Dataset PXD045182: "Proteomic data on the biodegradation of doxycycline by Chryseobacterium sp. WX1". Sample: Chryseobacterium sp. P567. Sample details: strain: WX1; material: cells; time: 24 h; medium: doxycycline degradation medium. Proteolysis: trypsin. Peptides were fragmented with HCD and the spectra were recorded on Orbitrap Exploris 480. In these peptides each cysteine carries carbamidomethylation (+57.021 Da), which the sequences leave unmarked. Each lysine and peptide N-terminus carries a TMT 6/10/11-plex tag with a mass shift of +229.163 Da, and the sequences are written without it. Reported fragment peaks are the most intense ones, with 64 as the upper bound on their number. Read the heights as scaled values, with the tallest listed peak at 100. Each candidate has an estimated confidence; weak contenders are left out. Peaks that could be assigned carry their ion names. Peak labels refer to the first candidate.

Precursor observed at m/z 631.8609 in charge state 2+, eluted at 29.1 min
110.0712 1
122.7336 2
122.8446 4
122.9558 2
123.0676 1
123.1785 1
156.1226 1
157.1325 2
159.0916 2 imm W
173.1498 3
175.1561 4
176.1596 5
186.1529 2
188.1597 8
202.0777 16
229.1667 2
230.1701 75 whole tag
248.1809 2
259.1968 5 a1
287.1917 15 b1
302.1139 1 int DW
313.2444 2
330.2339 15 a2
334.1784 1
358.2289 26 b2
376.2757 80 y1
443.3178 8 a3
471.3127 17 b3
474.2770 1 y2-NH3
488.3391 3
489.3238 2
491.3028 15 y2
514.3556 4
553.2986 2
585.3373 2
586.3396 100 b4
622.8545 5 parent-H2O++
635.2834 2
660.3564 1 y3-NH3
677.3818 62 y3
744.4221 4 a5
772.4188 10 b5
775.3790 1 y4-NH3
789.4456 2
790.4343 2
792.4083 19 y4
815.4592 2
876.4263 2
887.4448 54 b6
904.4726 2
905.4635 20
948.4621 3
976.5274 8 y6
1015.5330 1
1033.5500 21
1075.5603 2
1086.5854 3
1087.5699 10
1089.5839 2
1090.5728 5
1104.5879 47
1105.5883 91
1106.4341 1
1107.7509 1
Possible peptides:
* GALDWDK	almost certain, 99%
Mods: only the fixed ones; Formula: C52[13C]8H93N11[15N]2O16; Monoisotopic mass: 1261.7072 Da; Precursor mass error: +0.0 ppm; Explained intensity: 64%; Cleavages seen: 6 of 6; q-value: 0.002; Measured neutral mass: 1261.707 Da